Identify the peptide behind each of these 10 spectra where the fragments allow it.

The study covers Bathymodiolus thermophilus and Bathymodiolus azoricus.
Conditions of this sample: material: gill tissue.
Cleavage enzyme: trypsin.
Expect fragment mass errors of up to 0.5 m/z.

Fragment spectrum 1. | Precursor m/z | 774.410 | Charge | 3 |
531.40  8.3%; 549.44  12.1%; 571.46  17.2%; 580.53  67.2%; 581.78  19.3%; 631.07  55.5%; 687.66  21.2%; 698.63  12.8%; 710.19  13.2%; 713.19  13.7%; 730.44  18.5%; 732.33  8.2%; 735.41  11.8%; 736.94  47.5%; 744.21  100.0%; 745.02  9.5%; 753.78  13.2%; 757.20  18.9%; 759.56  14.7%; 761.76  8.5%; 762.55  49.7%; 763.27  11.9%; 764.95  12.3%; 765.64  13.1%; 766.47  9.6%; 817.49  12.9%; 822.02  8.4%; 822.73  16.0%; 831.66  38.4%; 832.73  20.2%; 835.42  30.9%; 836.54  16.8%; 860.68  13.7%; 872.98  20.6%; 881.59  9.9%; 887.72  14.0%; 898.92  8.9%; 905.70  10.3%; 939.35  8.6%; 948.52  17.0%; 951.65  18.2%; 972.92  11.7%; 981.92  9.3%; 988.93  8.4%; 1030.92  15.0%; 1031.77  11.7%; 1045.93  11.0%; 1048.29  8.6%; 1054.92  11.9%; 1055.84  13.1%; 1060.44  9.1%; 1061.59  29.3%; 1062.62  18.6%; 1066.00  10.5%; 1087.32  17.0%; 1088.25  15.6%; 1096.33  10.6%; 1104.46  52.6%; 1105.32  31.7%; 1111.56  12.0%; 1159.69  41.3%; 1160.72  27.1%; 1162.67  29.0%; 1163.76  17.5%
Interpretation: SSGGAFATGVIITPDSPLTFLNR
Estimated confidence: 0.99
Peak labels: 744.21 [y13++], 580.53 [y10++], 631.07 [y11++], 1159.69 [y10], 835.42 [b10], 1061.59 [b12], 1162.67 [b13], 1160.72 [y10 isotope], 687.66 [y12++], 1062.62 [y9], 1163.76 [b13 isotope], 948.52 [b11], 860.68 [y7], 549.44 [y4], 822.02 [y15++], 531.40 [b12++ or y4-H2O]

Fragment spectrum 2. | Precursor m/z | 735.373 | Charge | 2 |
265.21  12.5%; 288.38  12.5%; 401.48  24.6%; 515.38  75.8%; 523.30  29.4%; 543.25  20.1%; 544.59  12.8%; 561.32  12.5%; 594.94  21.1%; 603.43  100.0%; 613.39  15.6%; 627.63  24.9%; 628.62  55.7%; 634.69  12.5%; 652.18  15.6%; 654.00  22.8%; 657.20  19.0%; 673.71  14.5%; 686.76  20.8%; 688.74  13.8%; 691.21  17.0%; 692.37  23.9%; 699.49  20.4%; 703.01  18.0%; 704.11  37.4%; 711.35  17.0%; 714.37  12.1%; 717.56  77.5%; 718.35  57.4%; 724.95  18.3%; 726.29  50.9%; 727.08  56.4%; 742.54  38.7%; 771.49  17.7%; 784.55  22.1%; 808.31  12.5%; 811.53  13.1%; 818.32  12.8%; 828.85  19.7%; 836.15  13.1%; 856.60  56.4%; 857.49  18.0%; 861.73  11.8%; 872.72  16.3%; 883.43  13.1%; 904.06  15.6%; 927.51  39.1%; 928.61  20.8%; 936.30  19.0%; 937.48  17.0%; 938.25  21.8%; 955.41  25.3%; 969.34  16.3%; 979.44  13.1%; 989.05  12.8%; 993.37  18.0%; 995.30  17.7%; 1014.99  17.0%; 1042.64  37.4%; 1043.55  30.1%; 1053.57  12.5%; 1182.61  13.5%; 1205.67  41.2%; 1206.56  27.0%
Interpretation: YTYDANNLNLIR
Estimated confidence: 0.99
Peak labels: 603.43 [y10++], 515.38 [y4], 856.60 [y7], 628.62 [y5], 726.29 [precursor-H2O++], 1205.67 [y10], 927.51 [y8], 742.54 [y6], 1042.64 [y9], 1043.55 [y9 isotope], 1206.56 [y10 isotope], 955.41 [b8], 401.48 [y3], 654.00 [y11++], 928.61 [y8 isotope], 543.25 [b4], 857.49 [y7 isotope], 711.35 [b6-NH3], 1182.61 [b10], 265.21 [b2], 288.38 [y2]

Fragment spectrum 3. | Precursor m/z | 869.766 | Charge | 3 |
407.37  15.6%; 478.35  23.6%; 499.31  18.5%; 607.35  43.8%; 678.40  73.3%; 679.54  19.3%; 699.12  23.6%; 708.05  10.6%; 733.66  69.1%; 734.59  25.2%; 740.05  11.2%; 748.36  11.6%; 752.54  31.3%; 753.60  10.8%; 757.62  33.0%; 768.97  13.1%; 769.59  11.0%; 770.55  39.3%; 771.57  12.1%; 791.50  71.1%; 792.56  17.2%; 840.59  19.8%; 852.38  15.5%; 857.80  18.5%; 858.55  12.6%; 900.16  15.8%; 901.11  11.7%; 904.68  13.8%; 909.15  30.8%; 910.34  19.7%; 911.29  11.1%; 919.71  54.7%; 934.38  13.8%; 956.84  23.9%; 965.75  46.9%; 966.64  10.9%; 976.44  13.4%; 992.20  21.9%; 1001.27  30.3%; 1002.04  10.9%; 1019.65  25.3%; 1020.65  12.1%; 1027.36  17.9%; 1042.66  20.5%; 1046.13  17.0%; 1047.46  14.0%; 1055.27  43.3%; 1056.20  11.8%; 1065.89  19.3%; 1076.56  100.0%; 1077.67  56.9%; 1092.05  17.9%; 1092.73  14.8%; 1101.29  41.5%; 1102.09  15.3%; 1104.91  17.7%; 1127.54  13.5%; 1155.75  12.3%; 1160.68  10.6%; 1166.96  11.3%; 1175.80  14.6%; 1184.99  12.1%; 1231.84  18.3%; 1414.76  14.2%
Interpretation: SIAQVGTISANSDTSVGDIIAEAMEK
Estimated confidence: 0.99
Peak labels: 1076.56 [y10], 678.40 [y6], 791.50 [y7], 1077.67 [y10 isotope], 919.71 [y18++], 965.75 [b20++], 607.35 [y5], 1055.27 [y21++], 1101.29 [b23++], 770.55 [b8], 757.62 [b16-H2O++], 752.54 [b8-H2O], 909.15 [b19++], 1001.27 [b21++], 1019.65 [y9], 478.35 [y4], 992.20 [b21-H2O++], 1042.66 [b11], 840.59 [y16++ or b9-NH3], 679.54 [y6 isotope], 1065.89 [b22++], 499.31 [b5], 1104.91 [y22++], 792.56 [y7 isotope], 1046.13 [y21-H2O++], 900.16 [b19-H2O++], 407.37 [y3], 1175.80 [y11], 1414.76 [b15-H2O], 904.68 [y8], 1020.65 [y9 isotope], 771.57 [b8 isotope], 1166.96 [b24++], 740.05 [y14++], 753.60 [b8-H2O isotope], 708.05 [b15-H2O++]

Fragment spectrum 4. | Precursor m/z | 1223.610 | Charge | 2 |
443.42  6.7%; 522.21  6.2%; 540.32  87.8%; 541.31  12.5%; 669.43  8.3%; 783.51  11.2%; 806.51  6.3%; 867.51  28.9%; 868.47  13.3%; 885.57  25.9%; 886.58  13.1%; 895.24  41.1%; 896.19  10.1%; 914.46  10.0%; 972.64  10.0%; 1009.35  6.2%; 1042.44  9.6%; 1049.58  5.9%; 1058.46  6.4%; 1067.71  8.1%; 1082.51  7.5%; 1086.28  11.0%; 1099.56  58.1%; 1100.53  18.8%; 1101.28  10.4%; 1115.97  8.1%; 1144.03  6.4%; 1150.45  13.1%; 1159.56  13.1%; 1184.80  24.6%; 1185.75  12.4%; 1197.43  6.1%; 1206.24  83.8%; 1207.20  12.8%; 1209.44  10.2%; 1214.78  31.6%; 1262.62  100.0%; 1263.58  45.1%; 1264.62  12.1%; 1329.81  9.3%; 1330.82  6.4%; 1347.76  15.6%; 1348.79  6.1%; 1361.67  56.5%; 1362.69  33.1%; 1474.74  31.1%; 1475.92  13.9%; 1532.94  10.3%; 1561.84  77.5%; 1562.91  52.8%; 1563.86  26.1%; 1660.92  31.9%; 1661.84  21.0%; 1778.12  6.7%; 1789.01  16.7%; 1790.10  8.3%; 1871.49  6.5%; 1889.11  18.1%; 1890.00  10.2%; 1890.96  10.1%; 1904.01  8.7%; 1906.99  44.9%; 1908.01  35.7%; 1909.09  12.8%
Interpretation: ESNVLDKVSLVYGQMNEPPGNR
Estimated confidence: 0.99
Peak labels: 1262.62 [y11], 540.32 [y5], 1561.84 [y14], 1099.56 [y10], 1361.67 [y12], 1562.91 [y14 isotope], 1263.58 [y11 isotope], 1906.99 [b17], 895.24 [y16++], 1908.01 [b17 isotope], 1362.69 [y12 isotope], 1660.92 [y15], 1214.78 [precursor-H2O++], 1474.74 [y13], 867.51 [b8-H2O], 885.57 [b8], 1184.80 [b11], 1661.84 [y15 isotope], 1100.53 [y10 isotope], 1789.01 [y16], 1347.76 [b12], 1475.92 [y13 isotope], 886.58 [b8 isotope], 541.31 [y5 isotope], 1185.75 [b11 isotope], 783.51 [y7], 1532.94 [b14], 914.46 [y8], 972.64 [b9], 1042.44 [y9], 1329.81 [b12-H2O], 1904.01 [y17], 669.43 [y6], 1790.10 [y16 isotope], 1067.71 [b10-H2O], 1115.97 [y20++], 1082.51 [y10-NH3], 443.42 [y4], 1778.12 [b16], 1058.46 [y19++], 522.21 [y5-H2O], 1009.35 [y18++], 1348.79 [b12 isotope], 1049.58 [y19-H2O++]

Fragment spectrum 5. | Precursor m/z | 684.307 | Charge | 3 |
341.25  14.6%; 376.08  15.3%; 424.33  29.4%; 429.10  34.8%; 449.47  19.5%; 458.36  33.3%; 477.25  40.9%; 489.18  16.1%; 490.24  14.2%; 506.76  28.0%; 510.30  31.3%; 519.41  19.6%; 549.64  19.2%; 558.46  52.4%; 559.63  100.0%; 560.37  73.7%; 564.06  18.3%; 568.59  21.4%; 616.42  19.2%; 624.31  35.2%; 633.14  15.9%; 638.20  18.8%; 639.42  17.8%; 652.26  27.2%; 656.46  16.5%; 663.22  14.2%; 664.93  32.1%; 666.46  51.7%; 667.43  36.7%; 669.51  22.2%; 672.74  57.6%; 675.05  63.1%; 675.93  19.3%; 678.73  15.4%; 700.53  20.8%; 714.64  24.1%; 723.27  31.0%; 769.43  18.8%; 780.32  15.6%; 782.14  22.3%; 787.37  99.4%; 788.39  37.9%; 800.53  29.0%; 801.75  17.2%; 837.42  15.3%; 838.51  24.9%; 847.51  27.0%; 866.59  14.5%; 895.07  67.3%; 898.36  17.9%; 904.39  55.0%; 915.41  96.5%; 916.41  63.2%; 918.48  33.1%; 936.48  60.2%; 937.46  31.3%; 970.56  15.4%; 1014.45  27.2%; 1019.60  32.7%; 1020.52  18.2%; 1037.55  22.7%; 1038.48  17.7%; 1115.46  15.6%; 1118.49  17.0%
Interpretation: LMDEYAGGVTVQYM(ox)TNDK
Estimated confidence: 0.99
Peak labels: 787.37 [y6], 915.41 [y7], 916.41 [y7 isotope], 936.48 [b9], 904.39 [y16++], 558.46 [y9++], 477.25 [y4], 788.39 [y6 isotope], 624.31 [y5], 458.36 [y7++], 664.93 [y12++], 510.30 [b10-H2O++], 937.46 [b9 isotope], 723.27 [b6], 652.26 [b5], 1014.45 [y8], 838.51 [b15++], 714.64 [b13++], 1037.55 [b10], 782.14 [y14++], 700.53 [y13++], 519.41 [b10++], 898.36 [y7-NH3], 1038.48 [b10 isotope], 489.18 [b4], 633.14 [b12++], 780.32 [b7], 1115.46 [y9], 376.08 [y3], 837.42 [b8]

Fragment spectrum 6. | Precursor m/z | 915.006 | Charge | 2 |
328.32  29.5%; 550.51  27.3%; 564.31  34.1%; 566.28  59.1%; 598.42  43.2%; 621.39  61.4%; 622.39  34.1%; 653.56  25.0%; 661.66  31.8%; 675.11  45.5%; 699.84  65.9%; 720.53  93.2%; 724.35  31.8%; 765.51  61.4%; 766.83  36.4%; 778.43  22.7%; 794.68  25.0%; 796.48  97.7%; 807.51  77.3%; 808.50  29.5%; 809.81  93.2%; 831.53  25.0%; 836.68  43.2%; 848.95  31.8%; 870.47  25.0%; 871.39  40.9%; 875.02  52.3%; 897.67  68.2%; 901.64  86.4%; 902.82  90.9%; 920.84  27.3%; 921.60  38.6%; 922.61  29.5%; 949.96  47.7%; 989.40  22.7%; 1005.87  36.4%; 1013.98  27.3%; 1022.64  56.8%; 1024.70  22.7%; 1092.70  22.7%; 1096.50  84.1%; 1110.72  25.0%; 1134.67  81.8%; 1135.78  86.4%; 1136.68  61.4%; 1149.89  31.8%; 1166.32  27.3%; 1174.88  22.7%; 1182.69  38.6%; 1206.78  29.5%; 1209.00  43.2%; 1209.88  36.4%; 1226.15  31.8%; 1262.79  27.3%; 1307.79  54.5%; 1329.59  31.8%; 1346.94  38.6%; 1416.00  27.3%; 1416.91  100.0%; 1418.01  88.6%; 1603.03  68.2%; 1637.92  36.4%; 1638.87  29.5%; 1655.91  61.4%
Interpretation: DIANPLATILSVAMMLR
Estimated confidence: 0.60
Could also be: DLANPLATILSVAMMLR - 0.35
Leucine and isoleucine cannot be told apart here.
Peak labels for the leading candidate: 796.48 [b8], 720.53 [y6], 1134.67 [y10], 807.51 [y7], 621.39 [y5], 765.51 [y14++], 1022.64 [b10], 808.50 [y7 isotope], 550.51 [y4], 1262.79 [b13-NH3], 1416.00 [y13], 778.43 [b8-H2O], 1092.70 [b11-NH3]

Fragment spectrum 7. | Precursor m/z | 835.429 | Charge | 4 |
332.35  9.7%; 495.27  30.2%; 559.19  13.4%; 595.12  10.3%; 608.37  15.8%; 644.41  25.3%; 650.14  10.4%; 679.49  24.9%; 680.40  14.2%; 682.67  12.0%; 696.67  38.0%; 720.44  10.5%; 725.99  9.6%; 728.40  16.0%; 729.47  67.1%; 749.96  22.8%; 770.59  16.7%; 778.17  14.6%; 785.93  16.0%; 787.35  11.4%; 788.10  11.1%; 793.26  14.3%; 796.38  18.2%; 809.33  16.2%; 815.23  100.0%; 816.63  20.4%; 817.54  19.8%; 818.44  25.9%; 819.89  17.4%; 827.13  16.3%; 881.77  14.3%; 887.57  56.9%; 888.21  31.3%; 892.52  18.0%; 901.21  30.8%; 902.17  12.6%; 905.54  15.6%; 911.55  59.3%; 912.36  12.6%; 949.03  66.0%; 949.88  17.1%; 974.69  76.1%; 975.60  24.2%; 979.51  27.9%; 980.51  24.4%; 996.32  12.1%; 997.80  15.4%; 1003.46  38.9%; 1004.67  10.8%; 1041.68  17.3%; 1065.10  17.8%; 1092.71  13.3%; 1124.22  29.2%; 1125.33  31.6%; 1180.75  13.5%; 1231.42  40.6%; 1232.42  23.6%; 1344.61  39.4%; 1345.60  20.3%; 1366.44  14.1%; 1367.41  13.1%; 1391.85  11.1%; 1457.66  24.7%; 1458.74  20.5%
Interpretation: HVKPNPNAGVTGGIIDTEM(ox)PMAISNVAIYNAK
Estimated confidence: 0.98
Peak labels: 974.69 [b19++], 949.03 [b28+++], 911.55 [b27+++], 887.57 [b26+++ or a9], 1003.46 [b29+++], 696.67 [y13++], 901.21 [b18++], 495.27 [y4], 1124.22 [b22++], 979.51 [y9], 679.49 [y6], 749.96 [b22+++], 816.63 [b24+++], 892.52 [y8], 1065.10 [b31+++], 728.40 [b15++], 785.93 [b16++], 608.37 [y5], 680.40 [y6 isotope], 1366.44 [b27++], 1180.75 [b23++], 1092.71 [y10], 682.67 [b20+++], 787.35 [b7], 1391.85 [y13], 650.14 [b19+++], 332.35 [y3]

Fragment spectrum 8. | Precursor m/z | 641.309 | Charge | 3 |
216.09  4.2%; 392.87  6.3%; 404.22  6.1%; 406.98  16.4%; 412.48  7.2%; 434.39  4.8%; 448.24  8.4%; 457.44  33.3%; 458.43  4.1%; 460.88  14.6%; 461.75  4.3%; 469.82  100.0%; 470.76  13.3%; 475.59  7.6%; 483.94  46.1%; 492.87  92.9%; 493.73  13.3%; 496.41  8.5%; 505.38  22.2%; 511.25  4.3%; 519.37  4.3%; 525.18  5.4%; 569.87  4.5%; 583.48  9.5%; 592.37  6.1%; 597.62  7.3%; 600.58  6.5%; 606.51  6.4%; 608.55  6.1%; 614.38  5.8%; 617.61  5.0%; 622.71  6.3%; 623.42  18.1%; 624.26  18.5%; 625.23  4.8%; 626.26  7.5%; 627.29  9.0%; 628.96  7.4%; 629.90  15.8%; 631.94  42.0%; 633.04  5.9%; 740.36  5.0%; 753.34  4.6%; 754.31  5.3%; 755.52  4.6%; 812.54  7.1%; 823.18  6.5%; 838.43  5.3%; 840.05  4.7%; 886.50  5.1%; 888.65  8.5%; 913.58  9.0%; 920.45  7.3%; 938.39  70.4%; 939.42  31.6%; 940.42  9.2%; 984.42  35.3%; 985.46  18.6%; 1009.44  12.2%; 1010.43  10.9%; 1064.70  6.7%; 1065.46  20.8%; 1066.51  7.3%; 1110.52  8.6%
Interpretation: KGHYLNVTAPTSDEMMK
Estimated confidence: 0.90
Peak labels: 469.82 [y8++], 492.87 [b9++], 938.39 [y8], 483.94 [b9-H2O++], 984.42 [b9], 457.44 [b8++], 939.42 [y8 isotope], 505.38 [y9++], 985.46 [b9 isotope], 406.98 [b7++], 460.88 [y8-H2O++], 1009.44 [y9], 913.58 [b8], 1110.52 [y10], 496.41 [y9-H2O++], 888.65 [b16++ or y16-H2O++], 448.24 [b8-H2O++], 812.54 [b7], 740.36 [y6]

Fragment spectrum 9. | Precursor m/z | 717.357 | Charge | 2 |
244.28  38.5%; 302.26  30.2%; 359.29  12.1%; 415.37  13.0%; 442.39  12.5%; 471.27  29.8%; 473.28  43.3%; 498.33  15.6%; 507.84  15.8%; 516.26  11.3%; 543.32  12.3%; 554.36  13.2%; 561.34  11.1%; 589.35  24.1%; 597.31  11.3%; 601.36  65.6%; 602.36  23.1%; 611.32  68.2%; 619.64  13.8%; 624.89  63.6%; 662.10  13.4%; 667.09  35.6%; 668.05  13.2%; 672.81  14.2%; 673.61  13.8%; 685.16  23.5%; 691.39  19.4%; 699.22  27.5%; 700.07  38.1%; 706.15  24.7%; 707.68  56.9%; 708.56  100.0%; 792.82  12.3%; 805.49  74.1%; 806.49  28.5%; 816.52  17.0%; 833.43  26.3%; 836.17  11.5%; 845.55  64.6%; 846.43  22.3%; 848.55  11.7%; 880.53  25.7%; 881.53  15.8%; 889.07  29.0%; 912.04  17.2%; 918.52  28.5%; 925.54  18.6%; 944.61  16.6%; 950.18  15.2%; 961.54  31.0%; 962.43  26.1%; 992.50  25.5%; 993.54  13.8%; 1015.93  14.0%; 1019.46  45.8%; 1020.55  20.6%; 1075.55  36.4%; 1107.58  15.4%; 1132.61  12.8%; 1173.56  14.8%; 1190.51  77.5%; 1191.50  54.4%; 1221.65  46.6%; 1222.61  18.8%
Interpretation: VINDFMIQGGDPK
Estimated confidence: 0.95
Peak labels: 708.56 [precursor-H2O++], 1190.51 [b11], 611.32 [y11++], 601.36 [y6], 845.55 [y8], 1191.50 [b11 isotope], 1221.65 [y11], 473.28 [y5], 244.28 [y2], 1075.55 [b10], 961.54 [b8], 833.43 [b7], 992.50 [y9], 589.35 [b5], 602.36 [y6 isotope], 846.43 [y8 isotope], 1222.61 [y11 isotope], 816.52 [b7-NH3], 1107.58 [y10], 1173.56 [b11-NH3], 993.54 [y9 isotope], 554.36 [y10++], 442.39 [b4], 359.29 [y3], 561.34 [a5]

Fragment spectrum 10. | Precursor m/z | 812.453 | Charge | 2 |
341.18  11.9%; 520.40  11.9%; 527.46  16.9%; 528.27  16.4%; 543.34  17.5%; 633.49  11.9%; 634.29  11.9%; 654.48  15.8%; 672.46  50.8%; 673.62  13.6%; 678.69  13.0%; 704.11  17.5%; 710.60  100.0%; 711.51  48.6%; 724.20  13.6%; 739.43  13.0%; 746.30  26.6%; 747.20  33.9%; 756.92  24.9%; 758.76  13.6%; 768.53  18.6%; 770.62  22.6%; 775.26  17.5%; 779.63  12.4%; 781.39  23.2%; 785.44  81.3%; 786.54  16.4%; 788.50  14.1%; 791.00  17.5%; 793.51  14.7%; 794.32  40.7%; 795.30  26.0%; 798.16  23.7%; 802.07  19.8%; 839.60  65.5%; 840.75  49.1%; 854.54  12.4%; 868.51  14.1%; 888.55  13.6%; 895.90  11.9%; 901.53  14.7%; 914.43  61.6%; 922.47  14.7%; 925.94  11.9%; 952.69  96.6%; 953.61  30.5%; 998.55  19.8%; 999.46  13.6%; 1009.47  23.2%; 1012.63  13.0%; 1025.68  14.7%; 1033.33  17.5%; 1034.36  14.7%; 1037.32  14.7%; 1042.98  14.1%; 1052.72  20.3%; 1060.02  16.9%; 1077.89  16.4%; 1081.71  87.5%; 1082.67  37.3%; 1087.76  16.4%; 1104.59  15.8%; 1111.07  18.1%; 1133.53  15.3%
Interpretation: GDQELEIEPILLVR
Estimated confidence: 0.60
Peak labels: 710.60 [y6], 952.69 [y8], 1081.71 [y9], 785.44 [b7], 839.60 [y7], 914.43 [b8], 672.46 [b6], 711.51 [y6 isotope], 1082.67 [y9 isotope], 953.61 [y8 isotope], 543.34 [b5], 786.54 [b7 isotope], 673.62 [b6 isotope]